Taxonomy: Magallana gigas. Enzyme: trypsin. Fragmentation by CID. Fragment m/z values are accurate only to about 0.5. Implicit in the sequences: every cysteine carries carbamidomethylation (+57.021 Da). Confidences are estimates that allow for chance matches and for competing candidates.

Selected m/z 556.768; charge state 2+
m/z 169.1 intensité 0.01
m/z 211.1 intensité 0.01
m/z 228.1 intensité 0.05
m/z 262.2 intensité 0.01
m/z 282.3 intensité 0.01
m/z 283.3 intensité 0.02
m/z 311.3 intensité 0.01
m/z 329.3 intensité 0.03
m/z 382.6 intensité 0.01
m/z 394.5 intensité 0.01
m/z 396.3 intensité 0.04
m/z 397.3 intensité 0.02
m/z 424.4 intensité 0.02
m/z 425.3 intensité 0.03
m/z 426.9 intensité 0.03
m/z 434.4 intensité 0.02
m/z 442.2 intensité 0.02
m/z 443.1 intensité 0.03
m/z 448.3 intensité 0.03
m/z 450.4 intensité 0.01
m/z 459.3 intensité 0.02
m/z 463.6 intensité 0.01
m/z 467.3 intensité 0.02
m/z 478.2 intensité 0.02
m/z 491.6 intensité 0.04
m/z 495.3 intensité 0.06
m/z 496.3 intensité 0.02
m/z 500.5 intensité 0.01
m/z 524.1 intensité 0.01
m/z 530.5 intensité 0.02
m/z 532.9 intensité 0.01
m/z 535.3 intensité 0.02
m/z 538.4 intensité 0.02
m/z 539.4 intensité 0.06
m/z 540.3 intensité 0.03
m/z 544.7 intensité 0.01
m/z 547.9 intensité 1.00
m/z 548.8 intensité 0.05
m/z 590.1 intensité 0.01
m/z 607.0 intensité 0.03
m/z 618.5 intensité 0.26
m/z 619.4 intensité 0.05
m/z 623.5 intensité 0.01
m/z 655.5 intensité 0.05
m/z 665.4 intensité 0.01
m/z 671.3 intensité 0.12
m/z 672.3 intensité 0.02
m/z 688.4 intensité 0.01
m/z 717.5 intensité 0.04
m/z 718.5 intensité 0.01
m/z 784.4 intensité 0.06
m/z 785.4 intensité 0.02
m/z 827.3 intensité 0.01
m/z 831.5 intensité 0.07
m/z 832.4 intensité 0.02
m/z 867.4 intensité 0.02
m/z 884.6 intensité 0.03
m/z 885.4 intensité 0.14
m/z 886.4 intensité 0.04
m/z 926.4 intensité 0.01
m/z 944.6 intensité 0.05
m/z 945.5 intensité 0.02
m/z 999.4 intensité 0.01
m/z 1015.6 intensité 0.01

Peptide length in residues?
Peptide length = 9 residues.

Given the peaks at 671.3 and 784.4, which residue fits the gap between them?
With a residue mass of 113.1, leucine or isoleucine (L/I) matches the gap of 113.1.

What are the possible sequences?
LNTIMDYDK
Conf.: 99%

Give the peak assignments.
547.9 (precursor-H2O++), 885.4 (y(7)), 671.3 (y(5)), 784.4 (y(6)), 228.1 (b(2)), 886.4 (y(7) iso1), 329.3 (b(3)), 672.3 (y(5) iso1), 785.4 (y(6) iso1)

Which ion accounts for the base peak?
The ion precursor-H2O++ gives the peak at m/z 547.9; it corresponds to the whole peptide after loss of water.

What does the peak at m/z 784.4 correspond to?
m/z 784.4 corresponds to y(6), i.e. the last 6 residues (IMDYDK), charge 1+.

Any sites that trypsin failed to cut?
Count: 0.

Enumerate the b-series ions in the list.
b2 and b3.